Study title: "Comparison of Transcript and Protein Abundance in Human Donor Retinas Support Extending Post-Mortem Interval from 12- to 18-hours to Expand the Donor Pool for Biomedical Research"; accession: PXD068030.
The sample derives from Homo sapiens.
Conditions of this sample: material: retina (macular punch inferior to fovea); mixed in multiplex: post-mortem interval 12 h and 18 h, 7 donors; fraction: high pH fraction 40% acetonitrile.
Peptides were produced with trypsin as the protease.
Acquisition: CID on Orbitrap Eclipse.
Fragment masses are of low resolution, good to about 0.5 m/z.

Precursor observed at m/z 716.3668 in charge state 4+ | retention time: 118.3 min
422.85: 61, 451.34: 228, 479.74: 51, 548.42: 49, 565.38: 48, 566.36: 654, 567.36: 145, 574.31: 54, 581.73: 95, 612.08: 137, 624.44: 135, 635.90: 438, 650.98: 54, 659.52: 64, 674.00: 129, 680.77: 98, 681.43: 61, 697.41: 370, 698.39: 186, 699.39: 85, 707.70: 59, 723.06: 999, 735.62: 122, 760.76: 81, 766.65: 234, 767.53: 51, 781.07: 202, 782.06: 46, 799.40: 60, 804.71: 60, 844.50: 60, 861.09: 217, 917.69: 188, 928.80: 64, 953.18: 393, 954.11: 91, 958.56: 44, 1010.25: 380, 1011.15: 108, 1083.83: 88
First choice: (+304.21)-GSGTQLFDHIAEC(+57.02)LANFMDK(+304.21) (confidence 0.99)
Mods: a TMTpro tag on the N-terminus, carbamidomethylation on C13 and a TMTpro tag on K20; Matched intensity: 55%; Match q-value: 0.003; Protein's organism: Homo sapiens; Measured neutral mass: 2861.438 Da
Ion assignments: 451.34 is y1; 566.36 is y2; 697.41 is y3; 844.50 is y4; 422.85 is y4++; 958.56 is y5; 479.74 is y5++; 735.62 is b5; 624.44 is b9++; 680.77 is b10++; 781.07 is b12++; 861.09 is b13++; 917.69 is b14++; 953.18 is b15++; 1010.25 is b16++; 1083.83 is b17++; 548.42 is y2-H2O; 567.36 is y2 isotope; 698.39 is y3 isotope